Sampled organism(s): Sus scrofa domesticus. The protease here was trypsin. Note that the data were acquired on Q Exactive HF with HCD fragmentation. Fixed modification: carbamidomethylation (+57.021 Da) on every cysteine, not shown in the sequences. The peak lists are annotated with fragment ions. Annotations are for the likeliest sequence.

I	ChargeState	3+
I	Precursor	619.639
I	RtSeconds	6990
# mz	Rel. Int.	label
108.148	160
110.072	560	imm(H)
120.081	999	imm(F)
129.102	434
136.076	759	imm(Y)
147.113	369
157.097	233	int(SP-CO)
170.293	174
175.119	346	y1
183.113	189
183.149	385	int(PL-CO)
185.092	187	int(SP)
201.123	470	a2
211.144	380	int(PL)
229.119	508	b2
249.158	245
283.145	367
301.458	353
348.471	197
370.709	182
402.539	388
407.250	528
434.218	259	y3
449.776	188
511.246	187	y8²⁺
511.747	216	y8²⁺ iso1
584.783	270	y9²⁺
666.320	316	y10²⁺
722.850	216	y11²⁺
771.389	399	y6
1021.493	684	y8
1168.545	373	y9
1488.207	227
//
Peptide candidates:
  LDSPLYFSYSHLVCR [0.99]
PTMs: only the fixed ones
Theoretical neutral mass: 1855.8927 Da
Bonds covered: 8 of 14
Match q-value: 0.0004
Observed mass: 1855.895 Da
Residues whose order the peaks leave open: L1-D2, S3-P4, S8-Y9, S10-L12, V13-C14